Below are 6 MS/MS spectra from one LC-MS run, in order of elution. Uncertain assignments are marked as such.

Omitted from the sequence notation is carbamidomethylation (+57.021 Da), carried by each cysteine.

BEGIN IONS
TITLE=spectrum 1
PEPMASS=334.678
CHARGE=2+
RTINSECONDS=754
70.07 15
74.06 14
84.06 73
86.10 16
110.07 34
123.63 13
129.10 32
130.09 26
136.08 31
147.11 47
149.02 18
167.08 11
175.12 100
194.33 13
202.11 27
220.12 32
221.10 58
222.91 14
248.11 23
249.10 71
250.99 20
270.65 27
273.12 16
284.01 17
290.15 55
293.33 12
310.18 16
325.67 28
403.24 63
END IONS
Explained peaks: none made
Rank 1: unknown

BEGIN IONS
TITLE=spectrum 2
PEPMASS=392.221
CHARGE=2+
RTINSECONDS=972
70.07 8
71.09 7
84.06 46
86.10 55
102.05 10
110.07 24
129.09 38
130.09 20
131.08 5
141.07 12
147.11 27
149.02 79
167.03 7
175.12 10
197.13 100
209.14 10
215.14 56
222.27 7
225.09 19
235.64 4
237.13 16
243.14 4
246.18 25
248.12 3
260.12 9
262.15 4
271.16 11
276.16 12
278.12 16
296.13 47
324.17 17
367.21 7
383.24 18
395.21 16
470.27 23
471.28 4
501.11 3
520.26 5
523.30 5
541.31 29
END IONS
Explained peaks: y1 147.11, y2 246.18, y3 383.24, y4 470.27, y4++ 235.64, y5 541.31, y5++ 271.16, b2 243.14, y1-NH3 130.09, y5-H2O 523.30, y5-H2O++ 262.15, b5-H2O 520.26, a1 102.05, a2 215.14, internal-ASH-H2O 278.12, internal-ASH 296.13, internal-SHV 324.17, internal-ASHV 395.21, immonium L/I 86.10, immonium H 110.07
Rank 1: ELASHVK [80%]

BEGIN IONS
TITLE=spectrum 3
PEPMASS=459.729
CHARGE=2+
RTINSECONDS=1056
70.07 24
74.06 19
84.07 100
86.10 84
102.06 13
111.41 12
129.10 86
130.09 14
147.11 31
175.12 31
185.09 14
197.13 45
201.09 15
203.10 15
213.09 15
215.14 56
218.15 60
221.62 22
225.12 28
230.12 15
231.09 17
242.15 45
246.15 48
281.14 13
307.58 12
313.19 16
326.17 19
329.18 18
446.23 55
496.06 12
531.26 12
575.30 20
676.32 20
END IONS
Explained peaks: none made
Rank 1: unknown

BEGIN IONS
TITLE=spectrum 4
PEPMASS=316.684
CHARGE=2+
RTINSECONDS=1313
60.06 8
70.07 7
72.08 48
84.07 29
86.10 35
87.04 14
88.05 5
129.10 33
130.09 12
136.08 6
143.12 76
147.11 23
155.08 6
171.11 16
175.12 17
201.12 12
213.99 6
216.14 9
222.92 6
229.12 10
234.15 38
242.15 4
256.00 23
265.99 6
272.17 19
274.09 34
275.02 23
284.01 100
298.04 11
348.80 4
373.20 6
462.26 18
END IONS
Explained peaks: none made
Rank 1: not identified

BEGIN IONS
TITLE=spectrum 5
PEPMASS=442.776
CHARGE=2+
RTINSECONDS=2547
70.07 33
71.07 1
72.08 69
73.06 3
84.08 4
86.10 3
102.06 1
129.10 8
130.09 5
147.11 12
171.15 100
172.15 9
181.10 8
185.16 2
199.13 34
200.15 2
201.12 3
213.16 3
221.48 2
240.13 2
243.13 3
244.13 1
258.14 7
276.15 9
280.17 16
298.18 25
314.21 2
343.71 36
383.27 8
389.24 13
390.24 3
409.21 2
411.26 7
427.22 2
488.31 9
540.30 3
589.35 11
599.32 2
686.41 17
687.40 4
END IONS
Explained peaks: y1 147.11, y2 276.15, y3 389.24, y4 488.31, y5 589.35, y6 686.41, y6++ 343.71, y1-H2O 129.10, y1-NH3 130.09, y2-H2O 258.14, internal-VI-CO 185.16, internal-TV 201.12, internal-VI 213.16, internal-IE 243.13, internal-VPT-H2O 280.17, internal-VPT 298.18, internal-TVI 314.21, internal-PTVI 411.26, internal-PTVIE 540.30, immonium V 72.08, immonium K-NH3 84.08, immonium L/I 86.10, immonium E 102.06
Rank 1: VVPTVIEK [98%]

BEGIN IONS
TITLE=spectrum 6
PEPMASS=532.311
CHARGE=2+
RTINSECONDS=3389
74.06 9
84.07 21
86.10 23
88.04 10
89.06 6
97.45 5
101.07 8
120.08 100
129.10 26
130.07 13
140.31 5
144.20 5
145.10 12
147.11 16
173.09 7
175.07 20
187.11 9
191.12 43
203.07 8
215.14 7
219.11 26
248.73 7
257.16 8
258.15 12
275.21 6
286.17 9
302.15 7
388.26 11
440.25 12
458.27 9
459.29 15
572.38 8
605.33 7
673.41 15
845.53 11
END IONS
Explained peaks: y1 147.11, y3 388.26, y4 459.29, y5 572.38, b2 219.11, b6 605.33, y1-H2O 129.10, y2-H2O 257.16, y2-NH3 258.15, b3-H2O 302.15, a2 191.12, internal-AT-CO 145.10, internal-AT 173.09, internal-TL 215.14, immonium T 74.06, immonium L/I 86.10, immonium Q 101.07, immonium F 120.08
Rank 1: FATATLAIQK [90%]

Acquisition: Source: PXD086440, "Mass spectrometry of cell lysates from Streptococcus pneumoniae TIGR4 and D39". Species in the dataset: Streptococcus pneumoniae TIGR4 and Streptococcus pneumoniae D39. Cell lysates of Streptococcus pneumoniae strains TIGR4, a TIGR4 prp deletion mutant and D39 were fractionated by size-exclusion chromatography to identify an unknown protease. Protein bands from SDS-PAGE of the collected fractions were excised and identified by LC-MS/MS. Conditions of this sample: strain: D39; genotype: wild type; material: cell lysate; extract: size-exclusion fractions 4-5, >10 kDa, SDS-PAGE band. Digestion enzyme: trypsin. The data come from Q Exactive HF.